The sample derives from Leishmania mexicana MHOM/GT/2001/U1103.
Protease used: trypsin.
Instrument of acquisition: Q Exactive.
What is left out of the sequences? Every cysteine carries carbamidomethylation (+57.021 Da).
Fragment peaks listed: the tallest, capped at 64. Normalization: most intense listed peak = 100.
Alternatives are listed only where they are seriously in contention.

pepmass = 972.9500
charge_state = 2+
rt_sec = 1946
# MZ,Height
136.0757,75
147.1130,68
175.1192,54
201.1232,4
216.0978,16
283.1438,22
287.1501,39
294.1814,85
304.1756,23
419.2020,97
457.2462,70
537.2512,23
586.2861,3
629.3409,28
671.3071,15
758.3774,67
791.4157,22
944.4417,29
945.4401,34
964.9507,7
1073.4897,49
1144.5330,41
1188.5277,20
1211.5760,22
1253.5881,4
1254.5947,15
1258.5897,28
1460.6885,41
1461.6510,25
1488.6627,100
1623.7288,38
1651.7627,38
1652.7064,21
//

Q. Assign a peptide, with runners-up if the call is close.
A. FRDPIEGEEANTEYFK
Estimated confidence: 0.99
Other possibilities: none

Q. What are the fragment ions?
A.
136.0757: Y immonium
147.1130: y1
216.0978: NT internal
287.1501: b2-NH3
294.1814: y2
304.1756: b2
419.2020: b3
457.2462: y3
537.2512: b9²⁺
586.2861: y4
629.3409: b5
671.3071: b12-H2O²⁺
758.3774: b6
944.4417: b8
945.4401: b8 isotope
1073.4897: b9
1144.5330: b10
1258.5897: b11
1488.6627: b13
1623.7288: y14-H2O